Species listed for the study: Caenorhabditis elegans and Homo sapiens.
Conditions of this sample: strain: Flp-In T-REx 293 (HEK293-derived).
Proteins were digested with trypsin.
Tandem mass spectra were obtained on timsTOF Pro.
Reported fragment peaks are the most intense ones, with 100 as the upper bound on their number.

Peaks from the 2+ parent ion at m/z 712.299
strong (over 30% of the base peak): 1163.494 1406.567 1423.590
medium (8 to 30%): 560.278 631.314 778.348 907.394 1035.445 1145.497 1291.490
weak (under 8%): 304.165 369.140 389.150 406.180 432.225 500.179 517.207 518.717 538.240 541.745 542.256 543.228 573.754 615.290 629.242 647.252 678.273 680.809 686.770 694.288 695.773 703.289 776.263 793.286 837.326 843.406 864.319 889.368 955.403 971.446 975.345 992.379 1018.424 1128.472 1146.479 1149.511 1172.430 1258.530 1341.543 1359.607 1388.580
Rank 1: MEQQEM(+15.99)AQQER 0.99
Formula: C54H90N18O23S2; Theoretical neutral mass: 1422.5868 Da; Taxon: Homo sapiens; Measured neutral mass: 1422.583 Da; Order not shown by the fragments: M1-E2, E10-R11
Fragment matches: y2 (304.165) | y3 (432.225) | y4 (560.278) | y5 (631.314) | y6 (778.348) | y7 (907.394) | y8 (1035.445) | y9 (1163.494) | b3 (389.150) | b4 (517.207) | b6 (793.286) | b7 (864.319) | b8 (992.379) | y7-H2O (889.368) | y8-NH3 (1018.424) | y9-H2O (1145.497) | y9-NH3 (1146.479) | y9-NH3²⁺ (573.754) | b4-NH3 (500.179) | b6-NH3 (776.263) | b8-NH3 (975.345) | precursor-H2O²⁺ (703.289) | precursor (1423.590)